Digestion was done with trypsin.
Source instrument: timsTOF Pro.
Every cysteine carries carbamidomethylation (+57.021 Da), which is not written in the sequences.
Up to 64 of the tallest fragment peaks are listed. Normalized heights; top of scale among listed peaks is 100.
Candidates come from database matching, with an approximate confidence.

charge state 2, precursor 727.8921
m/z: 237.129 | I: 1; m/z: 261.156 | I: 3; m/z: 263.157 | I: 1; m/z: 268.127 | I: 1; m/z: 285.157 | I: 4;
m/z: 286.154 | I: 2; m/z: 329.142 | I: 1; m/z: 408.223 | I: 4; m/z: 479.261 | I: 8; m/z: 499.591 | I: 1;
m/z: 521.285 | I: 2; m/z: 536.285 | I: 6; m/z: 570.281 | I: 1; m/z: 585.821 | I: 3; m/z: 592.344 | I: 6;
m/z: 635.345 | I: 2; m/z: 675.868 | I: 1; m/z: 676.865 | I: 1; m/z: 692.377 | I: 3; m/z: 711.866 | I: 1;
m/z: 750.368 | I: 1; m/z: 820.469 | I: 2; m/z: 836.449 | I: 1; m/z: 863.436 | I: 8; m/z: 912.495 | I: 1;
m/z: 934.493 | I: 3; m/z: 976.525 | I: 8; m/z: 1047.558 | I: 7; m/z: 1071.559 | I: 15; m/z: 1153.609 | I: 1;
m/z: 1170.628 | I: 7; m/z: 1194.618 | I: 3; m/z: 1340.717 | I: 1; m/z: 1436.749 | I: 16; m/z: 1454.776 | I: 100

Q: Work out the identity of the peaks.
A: 261.16 is y(2) +NK, 408.22 is y(3) +F, 479.26 is y(4) +A, 592.34 is y(5) +I, 934.49 is y(8) +DNI, 1071.56 is y(9) +H, 536.29 is y(9)^2, 1170.63 is y(10) +V, 585.82 is y(10)^2, 635.35 is y(11)^2 +V, 1340.72 is y(12) +A, 285.16 is b(3) +NAV, 521.29 is b(5) +VH, 863.44 is b(8) +DNI, 976.53 is b(9) +I, 1047.56 is b(10) +A, 1194.62 is b(11) +F, 1153.61 is y(10)-NH3, 268.13 is b(3)-NH3, 1454.78 is precursor

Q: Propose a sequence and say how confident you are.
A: {"NAVVHDNIIAFNK": "high"}

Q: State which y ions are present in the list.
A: y2, y3, y4, y5, y8, y9, y10, y11 and y12.

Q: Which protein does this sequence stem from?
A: ATP-binding cassette, subfamily B (SAMN05444388_10661, A0A1M5PVC2), residues 462 to 474.

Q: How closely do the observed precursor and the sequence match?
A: The deviation from the calculated m/z of 727.8912 is +1.3 ppm.

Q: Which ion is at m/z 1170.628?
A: The peak at m/z 1170.628 comes from y(10), that is, the last 10 residues (VHDNIIAFNK), charge 1+.